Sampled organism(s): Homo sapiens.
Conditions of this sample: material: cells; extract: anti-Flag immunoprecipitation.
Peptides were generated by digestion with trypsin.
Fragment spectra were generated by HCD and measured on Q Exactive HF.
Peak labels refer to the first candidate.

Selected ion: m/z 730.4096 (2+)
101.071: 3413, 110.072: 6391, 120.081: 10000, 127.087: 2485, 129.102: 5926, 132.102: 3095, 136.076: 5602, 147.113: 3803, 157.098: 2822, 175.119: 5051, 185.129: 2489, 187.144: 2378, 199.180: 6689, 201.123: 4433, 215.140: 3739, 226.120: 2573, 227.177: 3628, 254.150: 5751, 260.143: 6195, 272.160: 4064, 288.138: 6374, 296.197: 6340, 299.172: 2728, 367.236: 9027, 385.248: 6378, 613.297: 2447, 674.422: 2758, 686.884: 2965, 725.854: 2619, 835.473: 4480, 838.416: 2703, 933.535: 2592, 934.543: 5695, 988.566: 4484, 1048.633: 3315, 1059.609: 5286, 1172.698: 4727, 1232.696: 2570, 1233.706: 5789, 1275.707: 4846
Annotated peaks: 101.071 imm. Q; 129.102 y1-18; 147.113 y1; 260.143 a2; 288.138 b2; 674.422 y6; 988.566 y8; 1059.609 y9; 1172.698 y10
Best match: LC[Propionamide]LAWQGMLLLK, probability 30%
Measured neutral mass: 1458.805 Da